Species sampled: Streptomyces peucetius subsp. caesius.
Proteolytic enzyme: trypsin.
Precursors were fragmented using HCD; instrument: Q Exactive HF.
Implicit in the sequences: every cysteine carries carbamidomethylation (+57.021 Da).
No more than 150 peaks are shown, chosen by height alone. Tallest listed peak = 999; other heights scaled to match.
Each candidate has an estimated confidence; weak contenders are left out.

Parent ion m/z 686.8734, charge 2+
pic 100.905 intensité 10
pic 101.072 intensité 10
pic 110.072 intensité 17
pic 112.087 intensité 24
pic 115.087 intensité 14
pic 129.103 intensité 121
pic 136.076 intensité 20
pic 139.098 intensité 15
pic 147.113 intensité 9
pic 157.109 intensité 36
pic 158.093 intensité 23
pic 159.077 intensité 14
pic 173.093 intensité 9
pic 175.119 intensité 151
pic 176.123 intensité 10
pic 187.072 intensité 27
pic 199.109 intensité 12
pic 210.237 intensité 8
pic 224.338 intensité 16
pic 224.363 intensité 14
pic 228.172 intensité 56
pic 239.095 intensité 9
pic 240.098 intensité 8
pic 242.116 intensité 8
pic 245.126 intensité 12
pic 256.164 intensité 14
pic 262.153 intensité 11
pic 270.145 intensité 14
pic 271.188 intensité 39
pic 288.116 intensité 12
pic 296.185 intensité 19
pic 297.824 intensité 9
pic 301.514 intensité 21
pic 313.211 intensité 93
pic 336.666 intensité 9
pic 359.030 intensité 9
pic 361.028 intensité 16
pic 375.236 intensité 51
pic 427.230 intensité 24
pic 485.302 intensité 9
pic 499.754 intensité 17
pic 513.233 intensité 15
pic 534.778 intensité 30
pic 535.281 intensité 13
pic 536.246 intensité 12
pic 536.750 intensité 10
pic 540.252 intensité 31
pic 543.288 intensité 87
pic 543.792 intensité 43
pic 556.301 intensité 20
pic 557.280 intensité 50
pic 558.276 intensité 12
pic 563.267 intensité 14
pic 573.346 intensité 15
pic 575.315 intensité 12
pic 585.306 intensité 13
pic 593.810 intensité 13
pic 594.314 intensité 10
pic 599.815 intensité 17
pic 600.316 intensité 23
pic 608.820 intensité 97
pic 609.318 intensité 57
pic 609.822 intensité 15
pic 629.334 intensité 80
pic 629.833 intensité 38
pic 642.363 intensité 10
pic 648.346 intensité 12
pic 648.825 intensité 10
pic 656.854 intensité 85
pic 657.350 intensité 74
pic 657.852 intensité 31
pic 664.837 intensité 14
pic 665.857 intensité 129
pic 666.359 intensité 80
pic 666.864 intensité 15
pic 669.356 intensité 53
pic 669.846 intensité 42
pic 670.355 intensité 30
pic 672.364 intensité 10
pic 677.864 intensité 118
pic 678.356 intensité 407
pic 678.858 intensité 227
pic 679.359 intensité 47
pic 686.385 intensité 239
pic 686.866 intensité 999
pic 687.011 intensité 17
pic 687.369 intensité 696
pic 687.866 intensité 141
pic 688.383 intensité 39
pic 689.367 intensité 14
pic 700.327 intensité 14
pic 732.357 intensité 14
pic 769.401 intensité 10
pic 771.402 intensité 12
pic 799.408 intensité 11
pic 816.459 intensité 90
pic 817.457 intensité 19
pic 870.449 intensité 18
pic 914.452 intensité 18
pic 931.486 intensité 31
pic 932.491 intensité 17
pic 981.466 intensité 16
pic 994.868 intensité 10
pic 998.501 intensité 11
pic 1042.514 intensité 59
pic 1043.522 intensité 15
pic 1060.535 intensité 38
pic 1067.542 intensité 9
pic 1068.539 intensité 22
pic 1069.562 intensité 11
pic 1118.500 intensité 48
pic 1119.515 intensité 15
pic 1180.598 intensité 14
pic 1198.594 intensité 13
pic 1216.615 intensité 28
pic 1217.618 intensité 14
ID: RREDIQAEISR - almost certain
Formula: C55H97N21O20 | Monoisotopic mass: 1371.7219 Da | Error: +7.6 ppm | Matched intensity: 65% | Cleavages seen: 8 of 10 | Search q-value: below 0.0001 | Precursor neutral mass: 1371.732 Da | Residues whose order the peaks leave open: I5-Q6, A7-E8
Assigned peaks: [(686.866, "precursor²⁺"), (687.369, "precursor²⁺ 13C"), (678.356, "precursor-NH3²⁺"), (678.858, "precursor-NH3²⁺ 13C"), (175.119, "y1"), (687.866, "precursor²⁺ 13C2"), (677.864, "precursor-H2O²⁺"), (608.820, "y10²⁺"), (313.211, "b2"), (816.459, "y7"), (1042.514, "y9-H2O"), (609.318, "y10²⁺ 13C"), (375.236, "y3"), (557.280, "b4"), (679.359, "precursor-NH3²⁺ 13C2"), (1060.535, "y9"), (157.109, "y1-H2O"), (931.486, "y8"), (540.252, "b4-NH3"), (1216.615, "y10"), (112.087, "R-NH3 immonium"), (600.316, "y10-NH3²⁺"), (158.093, "y1-NH3"), (556.301, "b9²⁺"), (296.185, "b2-NH3"), (817.457, "y7 13C"), (914.452, "y8-NH3"), (499.754, "b8²⁺"), (599.815, "b10²⁺"), (932.491, "y8 13C"), (981.466, "b8-NH3"), (609.822, "y10²⁺ 13C2"), (1043.522, "y9-H2O 13C"), (1180.598, "b10-H2O"), (1217.618, "y10 13C"), (245.126, "y2-NH3"), (575.315, "y5"), (262.153, "y2"), (998.501, "b8"), (176.123, "y1 13C"), (101.072, "Q immonium")]